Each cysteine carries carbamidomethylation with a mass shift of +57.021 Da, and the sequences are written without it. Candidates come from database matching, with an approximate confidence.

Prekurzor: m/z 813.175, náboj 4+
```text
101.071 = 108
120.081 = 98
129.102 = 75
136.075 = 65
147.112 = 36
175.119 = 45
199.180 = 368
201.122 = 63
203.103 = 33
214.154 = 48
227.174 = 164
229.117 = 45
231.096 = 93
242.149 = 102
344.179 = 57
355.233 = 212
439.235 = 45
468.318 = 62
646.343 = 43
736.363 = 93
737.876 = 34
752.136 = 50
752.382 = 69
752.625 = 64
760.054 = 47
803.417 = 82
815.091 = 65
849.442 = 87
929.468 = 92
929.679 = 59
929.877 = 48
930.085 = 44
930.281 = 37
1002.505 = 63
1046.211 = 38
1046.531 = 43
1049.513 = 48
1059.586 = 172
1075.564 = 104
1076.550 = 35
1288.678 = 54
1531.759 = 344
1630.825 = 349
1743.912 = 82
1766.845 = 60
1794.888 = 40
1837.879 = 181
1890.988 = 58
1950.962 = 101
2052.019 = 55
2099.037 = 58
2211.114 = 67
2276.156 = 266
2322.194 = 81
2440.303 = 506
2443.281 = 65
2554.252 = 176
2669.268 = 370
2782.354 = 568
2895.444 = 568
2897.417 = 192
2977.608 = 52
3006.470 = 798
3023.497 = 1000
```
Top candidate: IIQLLDDYPKCFIVGADNVGSKQMQQIR - high, 99%
Modified residues: only the fixed ones
Monoisotopic mass: 3248.6686 Da
Explained intensity: 68%
Cleavages seen: 16 of 27
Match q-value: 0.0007
Stretches of unproven order: D7-Y8, P9-C11, A16-D17, N18-V19, G20-K22, Q23-I27
What each peak is:
```text
101.071 = 108 imm Q
120.081 = 98 imm F
129.102 = 75 ?
136.075 = 65 imm Y
147.112 = 36 ?
175.119 = 45 y1
199.180 = 368 a2
201.122 = 63 int LD-CO
203.103 = 33 ?
214.154 = 48 int IQ-CO
227.174 = 164 b2
229.117 = 45 int LD
231.096 = 93 ?
242.149 = 102 int IQ
344.179 = 57 ?
355.233 = 212 b3
439.235 = 45 ?
468.318 = 62 b4
646.343 = 43 ?
736.363 = 93 ?
737.876 = 34 y13++
752.136 = 50 ?
752.382 = 69 ?
752.625 = 64 ?
760.054 = 47 ?
803.417 = 82 y6
815.091 = 65 ?
849.442 = 87 ?
929.468 = 92 ?
929.679 = 59 ?
929.877 = 48 ?
930.085 = 44 ?
930.281 = 37 ?
1002.505 = 63 ?
1046.211 = 38 y27+++
1046.531 = 43 ?
1049.513 = 48 ?
1059.586 = 172 ?
1075.564 = 104 y9
1076.550 = 35 ?
1288.678 = 54 y11
1531.759 = 344 y14
1630.825 = 349 y15
1743.912 = 82 y16
1766.845 = 60 ?
1794.888 = 40 ?
1837.879 = 181 ?
1890.988 = 58 y17
1950.962 = 101 ?
2052.019 = 55 ?
2099.037 = 58 ?
2211.114 = 67 ?
2276.156 = 266 y20
2322.194 = 81 ?
2440.303 = 506 ?
2443.281 = 65 ?
2554.252 = 176 y22
2669.268 = 370 y23
2782.354 = 568 y24
2895.444 = 568 y25
2897.417 = 192 ?
2977.608 = 52 ?
3006.470 = 798 y26-NH3
3023.497 = 1000 y26
```

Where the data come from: Organisms in this study: Homo sapiens and Mus musculus. Sample conditions: method: HCD, Orbitrap MS/MS peak list (MaxQuant). The digestion used trypsin. Fragment peaks have been charge-reduced to 1+ wherever their charge could be determined.